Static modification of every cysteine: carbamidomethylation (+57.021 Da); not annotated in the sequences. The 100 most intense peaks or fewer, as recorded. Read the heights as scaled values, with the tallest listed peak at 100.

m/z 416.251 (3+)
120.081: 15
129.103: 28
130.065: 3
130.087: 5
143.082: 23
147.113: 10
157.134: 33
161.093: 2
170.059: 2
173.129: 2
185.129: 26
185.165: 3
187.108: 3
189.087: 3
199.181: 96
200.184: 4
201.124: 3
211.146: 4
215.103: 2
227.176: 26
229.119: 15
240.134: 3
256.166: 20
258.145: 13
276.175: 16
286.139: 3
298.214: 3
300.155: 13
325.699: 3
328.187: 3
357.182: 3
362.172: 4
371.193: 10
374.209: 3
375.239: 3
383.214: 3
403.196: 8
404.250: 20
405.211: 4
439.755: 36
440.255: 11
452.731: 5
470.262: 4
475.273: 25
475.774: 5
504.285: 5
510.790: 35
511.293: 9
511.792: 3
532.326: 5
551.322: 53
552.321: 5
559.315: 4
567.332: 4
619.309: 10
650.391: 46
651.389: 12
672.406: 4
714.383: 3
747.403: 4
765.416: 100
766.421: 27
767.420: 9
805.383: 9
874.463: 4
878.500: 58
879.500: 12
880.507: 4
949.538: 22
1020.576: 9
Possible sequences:
1) LLAALDVFKEK | 0.99
Modifications: none; Molecular formula: C59H99N13O16; Monoisotopic mass: 1245.7333 Da; Explained intensity: 90%; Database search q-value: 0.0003
Ions assigned:
120.081 imm F
129.103 y1-H2O+
130.087 y1-NH3+
143.082 int. AA
147.113 y1+
157.134 int. LA-CO
185.129 int. LA
187.108 int. DV-CO
199.181 a2+
200.184 a2+ M+1
201.124 int. LD-CO
215.103 int. DV
227.176 b2+
229.119 int. LD
256.166 int. LAA
258.145 y2-H2O+
298.214 b3+
300.155 int. ALD
325.699 y5++
328.187 int. LDV
362.172 int. DVF
371.193 int. AALD
374.209 y6-H2O++
375.239 int. VFK
383.214 y6++
404.250 y3+
405.211 int. FKE
439.755 y7++
440.255 y7++ M+1
475.273 y8++
475.774 y8++ M+1
504.285 int. VFKE
510.790 y9++
511.293 y9++ M+1
511.792 y9++ M+2
551.322 y4+
552.321 y4+ M+1
567.332 y10++
650.391 y5+
651.389 y5+ M+1
747.403 y6-H2O+
765.416 y6+
766.421 y6+ M+1
767.420 y6+ M+2
878.500 y7+
879.500 y7+ M+1
880.507 y7+ M+2
949.538 y8+
1020.576 y9+

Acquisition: The peptides result from digestion with trypsin. Spectra were acquired by HCD fragmentation; the instrument was Q Exactive.